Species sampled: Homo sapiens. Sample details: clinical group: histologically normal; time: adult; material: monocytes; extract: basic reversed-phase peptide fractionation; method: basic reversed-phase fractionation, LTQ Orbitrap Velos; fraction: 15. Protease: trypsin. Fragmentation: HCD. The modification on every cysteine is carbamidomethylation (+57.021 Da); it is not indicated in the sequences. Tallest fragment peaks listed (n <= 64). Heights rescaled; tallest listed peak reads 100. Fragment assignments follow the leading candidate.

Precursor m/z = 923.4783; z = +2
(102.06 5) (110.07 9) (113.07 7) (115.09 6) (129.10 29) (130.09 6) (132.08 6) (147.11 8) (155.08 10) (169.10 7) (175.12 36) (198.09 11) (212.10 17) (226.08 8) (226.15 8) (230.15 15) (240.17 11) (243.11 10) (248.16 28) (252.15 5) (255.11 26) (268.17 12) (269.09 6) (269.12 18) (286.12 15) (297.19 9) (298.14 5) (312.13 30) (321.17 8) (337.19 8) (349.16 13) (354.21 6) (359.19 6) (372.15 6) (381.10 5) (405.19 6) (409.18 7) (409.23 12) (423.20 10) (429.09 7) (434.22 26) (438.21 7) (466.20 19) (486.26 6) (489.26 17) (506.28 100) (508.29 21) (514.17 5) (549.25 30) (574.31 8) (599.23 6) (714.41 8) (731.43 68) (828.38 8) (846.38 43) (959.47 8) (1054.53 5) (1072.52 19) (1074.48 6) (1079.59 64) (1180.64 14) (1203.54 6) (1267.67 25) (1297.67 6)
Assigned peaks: 506.28 y4 | 731.43 y6 | 1079.59 y10 | 175.12 y1 | 312.13 b4 | 255.11 b3 | 1267.67 y12 | 466.20 b6 | 269.12 int(GGGP) | 212.10 int(GGP) | 489.26 y4-NH3 | 1180.64 y11 | 349.16 int(PGGH) | 268.17 int(PGL) | 409.23 y3 | 198.09 b2 | 155.08 int(GP) | 110.07 imm(H) | 574.31 int(PGGHPK) | 226.15 int(PK) | 714.41 y6-NH3 | 409.18 b5 | 113.07 a1 | 438.21 a6 | 359.19 int(GLST)
Top candidate: (+43.01)-PGGGPGLSTPGGHPKPPHR
Match probability: 99%
Not ruled out: n/a
Chemical formula: C80H124N28O23
Calculated monoisotopic mass: 1844.9394 Da
Share of listed intensity explained: 56%
Backbone bonds with an ion: 12 of 18
Source protein: Splicing factor, proline- and glutamine-rich (SFPQ, P23246)
Protein's organism: Homo sapiens
Measured neutral mass: 1844.942 Da
Order taken from the database: P1-G2, P10-H13, P14-K15, P17-H18